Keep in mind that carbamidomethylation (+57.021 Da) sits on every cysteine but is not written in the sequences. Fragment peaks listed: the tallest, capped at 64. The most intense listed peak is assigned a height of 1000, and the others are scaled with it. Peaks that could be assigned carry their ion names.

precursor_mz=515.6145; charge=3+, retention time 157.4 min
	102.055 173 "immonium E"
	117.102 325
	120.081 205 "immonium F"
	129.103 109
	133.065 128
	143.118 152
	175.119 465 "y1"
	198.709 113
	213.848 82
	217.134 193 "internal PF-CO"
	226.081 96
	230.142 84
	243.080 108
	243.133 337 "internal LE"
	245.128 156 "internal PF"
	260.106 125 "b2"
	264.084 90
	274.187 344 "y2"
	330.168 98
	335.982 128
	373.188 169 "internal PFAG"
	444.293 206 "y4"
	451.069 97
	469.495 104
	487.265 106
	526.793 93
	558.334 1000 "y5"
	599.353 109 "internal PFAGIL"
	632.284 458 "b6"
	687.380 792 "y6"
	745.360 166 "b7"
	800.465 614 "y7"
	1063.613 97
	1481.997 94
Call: VCPFAGILENGIVR [0.99]
Chemical formula: C69H113N19O19S | Error: +2.3 ppm | Share of listed intensity explained: 72% | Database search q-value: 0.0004 | Neutral mass: 1543.822 Da

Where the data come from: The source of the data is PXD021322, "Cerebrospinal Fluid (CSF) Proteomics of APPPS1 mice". The biological material was derived from Mus musculus. The study explores proteome changes in the cerebrospinal fluid of APPPS1 transgenic mice, a model of β-amyloidosis, across age and disease. The aim is to relate cerebrospinal fluid protein changes to disease-state microglia signatures. Experimental condition: material: cerebrospinal fluid; time: adult. Digestion was done with trypsin. MS instrument: Q Exactive | fragmentation: HCD.